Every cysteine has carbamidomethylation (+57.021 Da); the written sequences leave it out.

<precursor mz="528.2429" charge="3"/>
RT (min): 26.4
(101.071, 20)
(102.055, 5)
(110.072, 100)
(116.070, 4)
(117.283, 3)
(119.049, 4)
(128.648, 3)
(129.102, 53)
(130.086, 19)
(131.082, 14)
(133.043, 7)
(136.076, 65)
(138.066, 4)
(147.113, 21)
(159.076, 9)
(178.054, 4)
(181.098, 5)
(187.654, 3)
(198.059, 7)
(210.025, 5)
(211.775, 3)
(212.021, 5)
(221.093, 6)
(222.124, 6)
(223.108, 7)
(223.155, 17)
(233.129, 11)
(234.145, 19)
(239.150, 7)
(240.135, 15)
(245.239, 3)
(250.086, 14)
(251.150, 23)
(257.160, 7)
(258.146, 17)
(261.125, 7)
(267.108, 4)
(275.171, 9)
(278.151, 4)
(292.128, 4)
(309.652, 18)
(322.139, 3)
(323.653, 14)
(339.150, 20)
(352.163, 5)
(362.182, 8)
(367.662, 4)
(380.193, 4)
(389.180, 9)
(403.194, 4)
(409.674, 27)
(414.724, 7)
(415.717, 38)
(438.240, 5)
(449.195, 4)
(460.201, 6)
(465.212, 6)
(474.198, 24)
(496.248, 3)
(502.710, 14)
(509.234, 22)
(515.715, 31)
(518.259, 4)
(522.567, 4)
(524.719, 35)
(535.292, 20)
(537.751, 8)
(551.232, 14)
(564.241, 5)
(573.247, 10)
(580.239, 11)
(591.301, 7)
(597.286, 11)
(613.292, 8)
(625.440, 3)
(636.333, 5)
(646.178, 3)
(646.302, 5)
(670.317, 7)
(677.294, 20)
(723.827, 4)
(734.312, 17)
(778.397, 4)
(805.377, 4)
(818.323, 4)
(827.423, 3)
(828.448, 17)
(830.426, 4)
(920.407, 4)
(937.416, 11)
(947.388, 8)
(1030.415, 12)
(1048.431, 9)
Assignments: 101.071 is immonium Q | 102.055 is immonium E | 110.072 is immonium H | 129.102 is y1-H2O | 130.086 is y1-NH3 | 136.076 is immonium Y | 147.113 is y1 | 223.155 is a2 | 233.129 is int. PY-CO | 251.150 is b2 | 257.160 is y2-H2O | 258.146 is y2-NH3 | 261.125 is int. PY | 267.108 is int. EH | 275.171 is y2 | 292.128 is int. YQ | 323.653 is b5 2+ | 352.163 is b6 2+ | 362.182 is b3-H2O | 380.193 is b3 | 389.180 is int. PYQ | 409.674 is b7 2+ | 438.240 is y3 | 474.198 is b8 2+ | 509.234 is b4 | 515.715 is b9-H2O 2+ | 518.259 is y4-NH3 | 522.567 is precursor-NH3 3+ | 524.719 is b9 2+ | 535.292 is y4 | 537.751 is y9 2+ | 564.241 is b10-H2O 2+ | 573.247 is b10 2+ | 636.333 is y5 | 646.302 is b5 | 920.407 is y8-NH3 | 937.416 is y8 | 947.388 is b8 | 1030.415 is b9-H2O | 1048.431 is b9
Leading candidate: HLEEHGDETPYQK - almost certain
Modifications: none; Monoisotopic mass: 1581.7059 Da; Precursor error: +0.6 ppm; Bond coverage: 11 of 12; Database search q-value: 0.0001

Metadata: Proteolytic enzyme: trypsin. The instrument was Q Exactive, and the fragmentation method was HCD.